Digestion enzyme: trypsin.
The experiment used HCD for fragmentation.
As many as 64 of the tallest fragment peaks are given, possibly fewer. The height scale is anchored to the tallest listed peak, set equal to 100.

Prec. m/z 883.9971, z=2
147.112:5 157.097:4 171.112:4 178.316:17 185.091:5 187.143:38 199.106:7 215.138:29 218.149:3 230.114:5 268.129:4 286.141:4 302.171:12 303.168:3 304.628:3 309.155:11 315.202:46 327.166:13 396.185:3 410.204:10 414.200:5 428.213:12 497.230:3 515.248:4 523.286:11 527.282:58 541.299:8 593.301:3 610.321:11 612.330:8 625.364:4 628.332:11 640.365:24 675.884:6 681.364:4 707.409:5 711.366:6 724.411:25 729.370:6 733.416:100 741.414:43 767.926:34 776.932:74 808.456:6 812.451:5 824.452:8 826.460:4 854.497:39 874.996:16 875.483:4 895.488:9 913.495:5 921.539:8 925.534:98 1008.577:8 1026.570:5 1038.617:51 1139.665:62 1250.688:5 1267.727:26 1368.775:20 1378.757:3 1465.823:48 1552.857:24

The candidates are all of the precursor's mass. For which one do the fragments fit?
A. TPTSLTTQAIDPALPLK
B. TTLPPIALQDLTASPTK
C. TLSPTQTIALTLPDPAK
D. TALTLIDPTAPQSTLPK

Option: C; peptide: TLSPTQTIALTLPDPAK. Matching the b and y ions to the spectrum gives 3 for A, 1 for B, 21 for C and 2 for D.

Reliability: 0.99
Peaks accounted for: y1 (147.112), y2 (218.149), y3 (315.202), y5 (527.282), y6 (640.365), y7 (741.414), y8 (854.497), y9 (925.534), y10 (1038.617), y11 (1139.665), y12 (1267.727), y13 (1368.775), y14 (1465.823), y14(2+) (733.416), y15 (1552.857), y15(2+) (776.932), b2 (215.138), b3 (302.171), b6 (628.332), b7 (729.370), b9 (913.495), y12-17 (1250.688), y12-18(2+) (625.364), y13-18(2+) (675.884), y14-18(2+) (724.411), y15-18(2+) (767.926), b6-18 (610.321), b7-18 (711.366), b8-18 (824.452), b9-18 (895.488), b10-18 (1008.577), a2 (187.143), prec-18(2+) (874.996), prec-17(2+) (875.483), int SP-28 (157.097), int PT-28 (171.112), int SP (185.091), int PT (199.106), int TQ (230.114), int SPT-18 (268.129), int SPT (286.141), int PTQ-18 (309.155), int PTQ (327.166), int SPTQ (414.200), int PTQT (428.213), int PTQTI (541.299), int PTQTIA (612.330)